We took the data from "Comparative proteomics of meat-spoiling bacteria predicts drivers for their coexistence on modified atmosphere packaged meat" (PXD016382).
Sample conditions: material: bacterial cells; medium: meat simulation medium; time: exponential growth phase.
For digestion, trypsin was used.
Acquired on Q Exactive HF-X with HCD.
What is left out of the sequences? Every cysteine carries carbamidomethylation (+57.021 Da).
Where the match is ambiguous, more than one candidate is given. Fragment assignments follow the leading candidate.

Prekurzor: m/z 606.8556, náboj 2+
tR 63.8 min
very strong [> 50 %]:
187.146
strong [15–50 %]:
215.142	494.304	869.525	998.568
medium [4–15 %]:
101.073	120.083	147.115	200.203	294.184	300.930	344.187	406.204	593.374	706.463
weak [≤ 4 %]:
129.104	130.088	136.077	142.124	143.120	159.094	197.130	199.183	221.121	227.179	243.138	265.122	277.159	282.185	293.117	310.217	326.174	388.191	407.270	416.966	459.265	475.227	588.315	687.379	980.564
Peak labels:
- 147.12: y1
- 294.18: y2
- 407.27: y3
- 494.30: y4
- 593.37: y5
- 706.46: y6
- 869.53: y7
- 998.57: y8
- 215.14: b2
- 344.19: b3
- 129.10: y1-H2O
- 130.09: y1-NH3
- 277.16: y2-NH3
- 980.56: y8-H2O
- 197.13: b2-H2O
- 326.17: b3-H2O
- 187.15: a2
- 243.14: int. LE
- 265.12: int. EY-CO
- 293.12: int. EY
- 388.19: int. LEY-H2O
- 406.20: int. LEY
- 120.08: imm. F
- 136.08: imm. Y
First choice: TLEYLVSLFK
Conf.: firm
Mods: none
Error: +13.6 ppm
Explained intensity: 86%
Cleavages seen: 8 of 9
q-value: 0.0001
From protein: Hypoxanthine phosphoribosyltransferase (hpt, A0AAW9K9H2)
Location: 107-116
Organism: Carnobacterium maltaromaticum